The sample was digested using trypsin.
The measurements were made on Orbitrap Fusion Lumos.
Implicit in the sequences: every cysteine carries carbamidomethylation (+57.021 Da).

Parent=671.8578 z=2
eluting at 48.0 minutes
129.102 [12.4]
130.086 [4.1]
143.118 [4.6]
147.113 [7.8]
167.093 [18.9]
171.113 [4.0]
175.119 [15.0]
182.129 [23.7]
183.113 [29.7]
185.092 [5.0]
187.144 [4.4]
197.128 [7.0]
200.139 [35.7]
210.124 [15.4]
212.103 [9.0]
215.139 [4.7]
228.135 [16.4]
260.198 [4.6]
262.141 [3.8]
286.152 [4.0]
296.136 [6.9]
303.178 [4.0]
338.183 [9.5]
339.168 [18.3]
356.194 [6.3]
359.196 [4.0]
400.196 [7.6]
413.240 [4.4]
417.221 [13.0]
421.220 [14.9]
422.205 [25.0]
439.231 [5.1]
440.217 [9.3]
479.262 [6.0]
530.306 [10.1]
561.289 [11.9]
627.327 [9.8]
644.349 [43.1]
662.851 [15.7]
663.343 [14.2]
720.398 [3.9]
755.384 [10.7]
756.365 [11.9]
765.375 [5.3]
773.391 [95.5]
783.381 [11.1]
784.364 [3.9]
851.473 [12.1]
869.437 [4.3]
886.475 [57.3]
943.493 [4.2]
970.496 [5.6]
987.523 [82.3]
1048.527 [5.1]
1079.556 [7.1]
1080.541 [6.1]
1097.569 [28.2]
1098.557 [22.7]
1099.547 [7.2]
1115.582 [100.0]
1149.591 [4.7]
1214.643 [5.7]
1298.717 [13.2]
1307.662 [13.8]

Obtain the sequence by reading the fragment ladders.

The 2+ precursor ion, m/z 671.8578, has neutral mass 1341.701 Da.

y ions: C-terminus first, starting mass water plus a proton (19.018):
y1 175.119: +156.101 = R
y2 303.178: +128.059 = Q
y3 417.221: +114.043 = N
y4 530.306: +113.085 = L/I
y5 644.349: +114.043 = N
y6 773.391: +129.042 = E
y7 886.475: +113.084 = L/I
y8 987.523: +101.048 = T
y9 1115.582: +128.059 = Q
y10 1214.643: +99.061 = V
Last y ion to MH+: 128.07 = Q

b ions in order from the N-terminus, measured from a proton (1.007):
b2 228.135: +227.128 = a gap that fits A + R, or L/I + N, or Q + V (order open)
b3 356.194: +128.059 = Q

So the match is QVQTIENLNQR, and its mass works out to 1341.700 Da. These steps cannot tell L from I.

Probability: 99%
Annotation: [(175.119, "y1"), (187.144, "int TI-CO"), (197.128, "int TI-H2O"), (200.139, "a2"), (210.124, "b2-H2O"), (215.139, "int TI"), (228.135, "b2"), (286.152, "y2-NH3"), (303.178, "y2"), (338.183, "b3-H2O"), (339.168, "b3-NH3"), (356.194, "b3"), (400.196, "y3-NH3"), (417.221, "y3"), (439.231, "b4-H2O"), (440.217, "b4-NH3"), (530.306, "y4"), (627.327, "y5-NH3"), (644.349, "y5"), (662.851, "p-H2O++"), (663.343, "p-NH3++"), (755.384, "y6-H2O"), (756.365, "y6-NH3"), (773.391, "y6"), (886.475, "y7"), (970.496, "y8-NH3"), (987.523, "y8"), (1097.569, "y9-H2O"), (1098.557, "y9-NH3"), (1115.582, "y9"), (1214.643, "y10")]